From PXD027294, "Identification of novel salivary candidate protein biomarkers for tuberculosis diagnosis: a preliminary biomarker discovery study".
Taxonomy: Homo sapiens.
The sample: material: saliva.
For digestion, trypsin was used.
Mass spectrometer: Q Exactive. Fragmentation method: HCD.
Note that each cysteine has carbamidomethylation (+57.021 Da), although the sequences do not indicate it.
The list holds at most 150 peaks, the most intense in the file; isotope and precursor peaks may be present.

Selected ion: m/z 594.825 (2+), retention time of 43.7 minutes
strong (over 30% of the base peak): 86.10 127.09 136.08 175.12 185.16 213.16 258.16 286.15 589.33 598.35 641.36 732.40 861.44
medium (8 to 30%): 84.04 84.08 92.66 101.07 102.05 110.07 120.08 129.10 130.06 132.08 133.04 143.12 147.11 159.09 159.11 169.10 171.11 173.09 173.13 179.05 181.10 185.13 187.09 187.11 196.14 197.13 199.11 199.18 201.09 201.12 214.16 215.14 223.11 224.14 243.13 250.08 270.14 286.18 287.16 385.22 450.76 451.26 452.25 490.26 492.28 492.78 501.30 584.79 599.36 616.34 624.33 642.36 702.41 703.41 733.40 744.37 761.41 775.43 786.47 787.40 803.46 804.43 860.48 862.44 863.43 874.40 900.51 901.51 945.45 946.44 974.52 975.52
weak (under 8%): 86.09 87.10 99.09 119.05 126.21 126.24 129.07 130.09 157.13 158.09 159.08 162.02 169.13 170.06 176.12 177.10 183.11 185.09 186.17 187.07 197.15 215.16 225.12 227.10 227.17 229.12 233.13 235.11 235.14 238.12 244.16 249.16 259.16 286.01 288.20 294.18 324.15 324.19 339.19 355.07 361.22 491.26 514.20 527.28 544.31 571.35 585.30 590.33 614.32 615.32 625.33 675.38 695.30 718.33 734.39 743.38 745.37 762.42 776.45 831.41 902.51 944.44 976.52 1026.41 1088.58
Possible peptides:
1. VWVYPPEK(carb)K, 0.90
Monoisotopic mass: 1187.6339 Da
Intensity explained: 21%
Bond coverage: 5 of 8
Neutral mass: 1187.635 Da
What each peak is: 84.04 is immonium E-H2O, 84.08 is immonium K-NH3, 102.05 is immonium E, 129.10 is y1-H2O+, 130.09 is y1-NH3+, 136.08 is immonium Y, 147.11 is y1+, 159.09 is immonium W, 258.16 is a2+, 259.16 is a2+ isotope, 286.15 is b2+, 287.16 is b2+ isotope, 324.15 is internal PPE, 385.22 is b3+, 452.25 is y7++, 527.28 is y4-NH3+, 544.31 is y4+, 624.33 is y5-NH3+, 641.36 is y5+, 787.40 is y6-NH3+, 804.43 is y6+